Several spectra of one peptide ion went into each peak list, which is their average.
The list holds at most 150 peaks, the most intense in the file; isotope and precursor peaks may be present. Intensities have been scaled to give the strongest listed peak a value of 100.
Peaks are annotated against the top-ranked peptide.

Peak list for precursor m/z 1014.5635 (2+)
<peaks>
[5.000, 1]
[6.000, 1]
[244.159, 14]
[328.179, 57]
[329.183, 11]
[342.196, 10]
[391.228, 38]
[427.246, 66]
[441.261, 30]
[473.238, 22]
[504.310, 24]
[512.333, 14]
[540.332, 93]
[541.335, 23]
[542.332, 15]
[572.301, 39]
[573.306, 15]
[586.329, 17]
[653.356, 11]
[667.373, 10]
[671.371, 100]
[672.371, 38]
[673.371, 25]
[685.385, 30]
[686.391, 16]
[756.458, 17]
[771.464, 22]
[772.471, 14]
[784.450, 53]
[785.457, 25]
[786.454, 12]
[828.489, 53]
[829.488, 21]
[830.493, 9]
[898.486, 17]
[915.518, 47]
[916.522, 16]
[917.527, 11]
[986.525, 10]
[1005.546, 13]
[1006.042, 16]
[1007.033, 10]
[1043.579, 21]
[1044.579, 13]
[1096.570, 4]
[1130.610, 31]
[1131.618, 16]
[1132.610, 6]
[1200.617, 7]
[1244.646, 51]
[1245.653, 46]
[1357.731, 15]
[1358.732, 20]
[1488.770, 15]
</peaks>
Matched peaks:
  244.159 y2
  328.179 b3
  329.183 b3 isotope
  342.196 internal-EVL
  391.228 y3
  427.246 b4
  441.261 internal-VEVL
  473.238 internal-EVLM
  504.310 y4
  512.333 a5
  540.332 b5
  541.335 b5 isotope
  542.332 b5 2nd isotope
  653.356 b6-H2O
  671.371 b6
  672.371 b6 isotope
  673.371 b6 2nd isotope
  756.458 a7
  771.464 y7
  772.471 y7 isotope
  784.450 b7
  785.457 b7 isotope
  786.454 b7 2nd isotope
  828.489 y8
  829.488 y8 isotope
  830.493 y8 2nd isotope
  898.486 b8
  915.518 y9
  916.522 y9 isotope
  917.527 y9 2nd isotope
  1005.546 parent-H2O++
  1006.042 parent-H2O++ isotope
  1043.579 y10
  1044.579 y10 isotope
  1096.570 b10-NH3
  1130.610 y11
  1131.618 y11 isotope
  1132.610 y11 2nd isotope
  1200.617 b11
  1244.646 y12
  1245.653 y12 isotope
  1357.731 y13
  1358.732 y13 isotope
  1488.770 y14
Peptide candidates: {"VVEVLMINSQSGPGLLFPK": "almost certain"}
Modifications: none | Elemental formula: C93H154N22O26S | Matched intensity: 89% | Cleavages seen: 13 of 18 | Stretches of unproven order: V1-E3, P13-L15, P18-K19

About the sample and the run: Organism: Zea mays. Peptide fragmentation: CID.